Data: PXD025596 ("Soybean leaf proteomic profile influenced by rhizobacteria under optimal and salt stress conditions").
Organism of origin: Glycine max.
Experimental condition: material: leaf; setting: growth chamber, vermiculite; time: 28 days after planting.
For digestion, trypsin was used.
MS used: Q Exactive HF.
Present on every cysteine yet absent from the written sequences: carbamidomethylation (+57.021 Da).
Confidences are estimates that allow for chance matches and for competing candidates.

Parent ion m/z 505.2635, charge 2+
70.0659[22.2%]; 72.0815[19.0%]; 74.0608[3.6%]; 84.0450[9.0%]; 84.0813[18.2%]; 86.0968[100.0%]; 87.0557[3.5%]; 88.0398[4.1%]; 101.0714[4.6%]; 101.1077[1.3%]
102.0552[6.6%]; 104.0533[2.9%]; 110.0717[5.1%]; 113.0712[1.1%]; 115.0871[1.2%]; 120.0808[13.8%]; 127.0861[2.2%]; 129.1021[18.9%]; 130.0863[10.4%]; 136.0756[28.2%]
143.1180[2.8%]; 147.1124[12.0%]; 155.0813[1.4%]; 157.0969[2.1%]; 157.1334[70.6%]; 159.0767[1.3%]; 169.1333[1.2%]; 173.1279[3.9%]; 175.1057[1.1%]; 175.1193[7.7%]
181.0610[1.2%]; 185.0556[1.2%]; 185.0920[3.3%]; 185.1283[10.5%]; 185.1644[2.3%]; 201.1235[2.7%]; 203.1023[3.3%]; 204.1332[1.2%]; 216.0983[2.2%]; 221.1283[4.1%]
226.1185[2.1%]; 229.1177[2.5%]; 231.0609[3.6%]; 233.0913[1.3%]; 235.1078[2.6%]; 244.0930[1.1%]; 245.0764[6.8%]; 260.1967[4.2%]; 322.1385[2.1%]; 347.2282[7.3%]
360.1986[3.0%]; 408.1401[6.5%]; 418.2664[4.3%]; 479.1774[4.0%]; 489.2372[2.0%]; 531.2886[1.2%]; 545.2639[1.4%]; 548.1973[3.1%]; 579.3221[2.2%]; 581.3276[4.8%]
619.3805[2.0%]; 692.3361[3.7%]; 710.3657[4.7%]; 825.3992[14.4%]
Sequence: AIDEYASLK (prob. 0.99)
Mods: none
Formula: C45H72N10O16
Calculated monoisotopic mass: 1008.5128 Da
Explained intensity: 71%
Bond coverage: 7 of 8
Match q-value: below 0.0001
Measured neutral mass: 1008.512 Da
Peak assignments: 84.0450 [imm E-H2O]; 84.0813 [imm K-NH3]; 86.0968 [imm L/I]; 88.0398 [imm D]; 101.1077 [imm K]; 102.0552 [imm E]; 129.1021 [y1-H2O]; 130.0863 [y1-NH3]; 136.0756 [imm Y]; 147.1124 [y1]; 157.1334 [a2]; 159.0767 [internal AS]; 185.1283 [b2]; 201.1235 [y4-NH3^2+]; 229.1177 [internal ID]; 235.1078 [internal YA]; 245.0764 [internal DE]; 260.1967 [y2]; 322.1385 [internal YAS]; 347.2282 [y3]; 408.1401 [internal DEY]; 418.2664 [y4]; 479.1774 [internal DEYA]; 581.3276 [y5]; 710.3657 [y6]; 825.3992 [y7]